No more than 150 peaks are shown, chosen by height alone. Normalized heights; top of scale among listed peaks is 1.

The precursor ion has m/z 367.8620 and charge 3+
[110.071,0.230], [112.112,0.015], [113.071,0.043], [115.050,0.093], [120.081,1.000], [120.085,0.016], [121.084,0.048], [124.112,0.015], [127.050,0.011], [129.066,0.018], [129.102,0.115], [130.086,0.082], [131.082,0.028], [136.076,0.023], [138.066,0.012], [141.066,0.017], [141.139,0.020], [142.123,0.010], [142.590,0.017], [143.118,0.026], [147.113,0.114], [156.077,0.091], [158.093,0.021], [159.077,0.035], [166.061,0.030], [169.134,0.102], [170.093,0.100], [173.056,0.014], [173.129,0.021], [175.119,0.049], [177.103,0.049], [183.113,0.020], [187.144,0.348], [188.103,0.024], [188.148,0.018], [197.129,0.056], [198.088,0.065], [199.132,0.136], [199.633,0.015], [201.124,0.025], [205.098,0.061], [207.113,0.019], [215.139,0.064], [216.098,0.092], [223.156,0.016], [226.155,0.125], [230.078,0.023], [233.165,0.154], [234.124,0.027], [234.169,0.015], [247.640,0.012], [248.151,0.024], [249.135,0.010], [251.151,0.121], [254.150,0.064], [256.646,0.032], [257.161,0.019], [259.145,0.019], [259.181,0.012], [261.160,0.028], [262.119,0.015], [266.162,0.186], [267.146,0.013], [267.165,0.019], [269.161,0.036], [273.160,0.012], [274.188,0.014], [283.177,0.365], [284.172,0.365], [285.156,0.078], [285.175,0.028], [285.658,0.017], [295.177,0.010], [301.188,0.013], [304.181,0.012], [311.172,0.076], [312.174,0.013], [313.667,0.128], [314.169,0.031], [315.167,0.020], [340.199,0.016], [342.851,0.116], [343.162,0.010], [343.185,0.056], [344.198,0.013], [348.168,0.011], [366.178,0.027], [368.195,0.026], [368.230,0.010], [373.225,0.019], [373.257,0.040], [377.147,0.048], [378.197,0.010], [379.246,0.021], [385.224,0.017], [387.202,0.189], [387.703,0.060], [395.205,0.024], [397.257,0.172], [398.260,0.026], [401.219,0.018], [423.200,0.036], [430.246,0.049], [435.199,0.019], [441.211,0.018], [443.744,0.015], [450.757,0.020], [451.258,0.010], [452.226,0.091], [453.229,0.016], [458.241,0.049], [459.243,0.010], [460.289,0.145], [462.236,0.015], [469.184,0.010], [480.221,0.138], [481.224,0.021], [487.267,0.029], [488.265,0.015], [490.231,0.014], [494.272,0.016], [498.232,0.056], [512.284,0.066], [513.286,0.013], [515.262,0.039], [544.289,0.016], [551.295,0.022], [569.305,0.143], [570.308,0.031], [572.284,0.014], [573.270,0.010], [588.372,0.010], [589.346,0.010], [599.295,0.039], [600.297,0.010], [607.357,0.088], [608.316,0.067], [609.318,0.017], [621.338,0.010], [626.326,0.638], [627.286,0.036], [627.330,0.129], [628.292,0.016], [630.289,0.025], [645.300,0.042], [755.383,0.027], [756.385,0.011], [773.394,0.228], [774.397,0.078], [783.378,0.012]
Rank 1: GGTLFGGDIHK (firm, 99%)
Modifications: none | Chemical formula: C49H76N14O15 | Precursor error: +2.5 ppm | Intensity explained: 69% | Measured neutral mass: 1100.564 Da
Peak annotations:
m/z 120.081: imm F
m/z 626.326: y6
m/z 284.172: y2
m/z 187.144: int(TL-CO)
m/z 110.071: imm H
m/z 773.394: y7
m/z 387.202: y7(2+)
m/z 266.162: y2-H2O
m/z 397.257: y3
m/z 233.165: int(LF-CO)
m/z 569.305: y5
m/z 199.132: y3(2+)
m/z 627.330: y6+i
m/z 313.667: y6(2+)
m/z 251.151: int(IH)
m/z 129.102: y1-H2O
m/z 147.113: y1
m/z 115.050: b2
m/z 216.098: b3
m/z 130.086: y1-NH3
m/z 285.156: y5(2+)
m/z 774.397: y7+i
m/z 311.172: b4-H2O
m/z 608.316: y6-H2O
m/z 512.284: y4
m/z 198.088: b3-H2O
m/z 215.139: int(TL)
m/z 205.098: int(FG)
m/z 387.703: y7(2+)+i
m/z 197.129: int(TL-H2O)
m/z 458.241: b5-H2O
m/z 177.103: int(FG-CO)
m/z 377.147: int(FGGD)
m/z 121.084: imm F+i
m/z 515.262: b6-H2O
m/z 423.200: int(GDIH)
m/z 159.077: int(GT)
m/z 256.646: y4(2+)
m/z 314.169: y6(2+)+i
m/z 570.308: y5+i
m/z 261.160: int(LF)
m/z 285.175: y2+i
m/z 131.082: int(GT-CO)
m/z 366.178: int(DIH)
m/z 755.383: y7-H2O
m/z 398.260: y3+i
m/z 188.103: a3
m/z 230.078: int(GGD)
m/z 551.295: y5-H2O
m/z 379.246: y3-H2O
m/z 267.165: y2-H2O+i
m/z 188.148: int(TL-CO)+i
m/z 142.590: y2(2+)
m/z 285.658: y5(2+)+i
m/z 141.066: int(GT-H2O)
m/z 609.318: y6-H2O+i
m/z 494.272: y9(2+)
m/z 223.156: int(IH-CO)
m/z 234.169: int(LF-CO)+i
m/z 199.633: y3(2+)+i
m/z 262.119: int(FGG)
m/z 443.744: y8(2+)
m/z 572.284: b7-H2O
m/z 173.056: int(GD)
m/z 267.146: y2-NH3
m/z 312.174: b4-H2O+i
m/z 513.286: y4+i
m/z 247.640: y4-H2O(2+)
m/z 756.385: y7-H2O+i
m/z 459.243: b5-H2O+i
m/z 343.162: int(GGDI)
m/z 378.197: y7-H2O(2+)
Likely co-fragmented peptide: GAFSVVR, 2+, precursor 368.21. Ions: b2 129.066, y1 175.119, y2 274.188, y3 373.257, y4 460.289, b5 462.236, y5 607.357

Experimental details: Sample species: Cricetulus griseus. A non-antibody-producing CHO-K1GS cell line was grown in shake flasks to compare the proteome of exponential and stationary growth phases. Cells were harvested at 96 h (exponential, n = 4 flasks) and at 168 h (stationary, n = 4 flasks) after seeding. Enzyme: trypsin. Tandem mass spectra were obtained on Orbitrap Eclipse by means of HCD fragmentation.